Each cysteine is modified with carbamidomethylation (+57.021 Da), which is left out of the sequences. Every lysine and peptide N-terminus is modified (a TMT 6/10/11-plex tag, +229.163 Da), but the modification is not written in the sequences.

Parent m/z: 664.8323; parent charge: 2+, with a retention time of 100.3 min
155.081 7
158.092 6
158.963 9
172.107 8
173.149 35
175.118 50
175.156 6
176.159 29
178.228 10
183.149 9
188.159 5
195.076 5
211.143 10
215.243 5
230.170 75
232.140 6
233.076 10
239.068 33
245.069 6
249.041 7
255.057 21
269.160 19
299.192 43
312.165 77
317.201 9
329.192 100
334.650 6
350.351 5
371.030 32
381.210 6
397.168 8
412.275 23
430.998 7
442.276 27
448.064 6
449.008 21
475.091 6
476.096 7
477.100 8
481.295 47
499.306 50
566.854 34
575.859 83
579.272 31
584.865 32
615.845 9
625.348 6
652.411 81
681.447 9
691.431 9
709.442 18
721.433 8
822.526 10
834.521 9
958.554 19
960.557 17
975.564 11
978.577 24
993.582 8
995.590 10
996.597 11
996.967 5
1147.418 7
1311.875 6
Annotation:
y3: 329.192
y6: 652.411
y3-NH3: 312.165
tag ion: 230.170
y1: 175.118
b3-H3PO4: 579.272
y4: 442.276
b2-H3PO4: 412.275
y8-H3PO4: 834.521
prec-H3PO4^2: 615.845
b1: 397.168
y7-H3PO4: 721.433
y1-NH3: 158.092
y2: 232.140
Candidates, best first:
* S(ph)LS(ph)PILPGR - 99%
Formula: C50[13C]4H96N13[15N]O20P2
Explained intensity: 39%
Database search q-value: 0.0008
From protein: Rho guanine nucleotide exchange factor 18 (ARHGEF18, Q6ZSZ5)
Location: 1289-1297
Species: Homo sapiens
Measured neutral mass: 1327.650 Da

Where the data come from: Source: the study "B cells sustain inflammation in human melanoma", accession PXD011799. The sample was taken from Homo sapiens. Recorded for this sample: material: EBV-immortalized B cells (peripheral blood and tumor-associated); extract: TiO2 phosphopeptide enrichment; fraction: 9. Cleavage enzyme: trypsin. The fragmentation method was HCD, and the measurements were made on Orbitrap Fusion Lumos.